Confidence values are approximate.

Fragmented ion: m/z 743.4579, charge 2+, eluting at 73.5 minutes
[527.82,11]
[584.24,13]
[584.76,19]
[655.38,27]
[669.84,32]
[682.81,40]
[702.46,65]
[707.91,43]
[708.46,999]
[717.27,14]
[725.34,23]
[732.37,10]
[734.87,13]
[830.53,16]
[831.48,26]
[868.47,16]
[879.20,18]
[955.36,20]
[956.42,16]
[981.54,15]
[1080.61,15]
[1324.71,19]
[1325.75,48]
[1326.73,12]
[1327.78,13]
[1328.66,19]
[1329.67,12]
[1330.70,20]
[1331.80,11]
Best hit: (+304.21)-TVLNVPGALAAR (strong, 90%)
Modifications: a TMTpro tag on the N-terminus; Molecular formula: C60[13C]7H117N17[15N]2O18; Calculated mass: 1484.9000 Da; Precursor error: +0.9 ppm; Backbone bonds with an ion: 1 of 11; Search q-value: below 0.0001; Species: Streptomyces formicae; Observed mass: 1484.901 Da
Fragment annotation: 655.38: y7; 831.48: b5

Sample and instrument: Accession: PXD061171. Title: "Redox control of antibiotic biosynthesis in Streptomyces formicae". Derived from Streptomyces formicae. Conditions of this sample: material: whole-cell biomass; medium: SFM agar; time: 5 days growth. The protease used was trypsin. Peptides were fragmented with CID and the spectra were recorded on Orbitrap Eclipse. Expect fragment mass errors of up to 0.5 m/z.